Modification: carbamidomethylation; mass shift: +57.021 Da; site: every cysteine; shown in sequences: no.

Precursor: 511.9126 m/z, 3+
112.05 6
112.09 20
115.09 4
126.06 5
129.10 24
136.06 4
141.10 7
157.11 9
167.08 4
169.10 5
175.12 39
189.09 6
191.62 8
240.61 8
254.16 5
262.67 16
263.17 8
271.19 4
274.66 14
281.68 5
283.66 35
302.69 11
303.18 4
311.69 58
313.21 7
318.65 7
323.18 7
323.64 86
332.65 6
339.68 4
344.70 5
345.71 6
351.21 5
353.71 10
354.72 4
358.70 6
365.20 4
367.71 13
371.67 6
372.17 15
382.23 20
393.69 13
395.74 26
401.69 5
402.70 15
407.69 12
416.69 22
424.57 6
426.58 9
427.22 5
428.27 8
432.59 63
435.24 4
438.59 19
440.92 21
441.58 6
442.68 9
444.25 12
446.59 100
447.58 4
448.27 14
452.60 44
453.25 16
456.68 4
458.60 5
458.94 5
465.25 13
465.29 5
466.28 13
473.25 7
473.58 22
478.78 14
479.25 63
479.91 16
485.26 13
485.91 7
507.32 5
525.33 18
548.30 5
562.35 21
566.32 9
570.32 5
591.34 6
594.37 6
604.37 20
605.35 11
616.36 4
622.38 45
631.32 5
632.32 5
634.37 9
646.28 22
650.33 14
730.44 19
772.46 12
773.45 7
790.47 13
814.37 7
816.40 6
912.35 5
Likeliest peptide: RRS(ph)PS(ph)PAPPPRR
Confidence: 99%
Competing matches: none
Modifications: phosphorylation on S3 and phosphorylation on S5
Precursor error: +2.2 ppm
Matched intensity: 35%
Backbone bonds with an ion: 7 of 11
Protein: Serine/arginine repetitive matrix protein 1 (SRRM1, Q8IYB3)
Observed mass: 1532.716 Da
Residues the ladder does not order: P4-S5, P6-A7, P10-R11
Peaks accounted for:
112.09,immonium R-NH3
157.11,b2²⁺
175.12,y1
191.62,b3-H3PO4²⁺
240.61,b3²⁺
263.17,y4²⁺
303.18,y5-NH3²⁺
311.69,y5²⁺
313.21,b2
323.64,b5-H3PO4²⁺
351.21,int. PPR
372.17,b6-H3PO4²⁺
382.23,b3-H3PO4
395.74,y7²⁺
407.69,b7-H3PO4²⁺
428.27,y3
448.27,int. PPPR
456.68,b7²⁺
478.78,y9-H3PO4²⁺
507.32,y4-H2O
525.33,y4
605.35,y5-NH3
616.36,int. PAPPPR
622.38,y5
631.32,b11-H3PO4²⁺
646.28,b5-H3PO4
790.47,y7
814.37,b7-H3PO4
912.35,b7

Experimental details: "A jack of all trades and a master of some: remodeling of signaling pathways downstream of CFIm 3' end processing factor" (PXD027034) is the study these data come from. Sample origin: Homo sapiens. Which instrument? Q Exactive HF.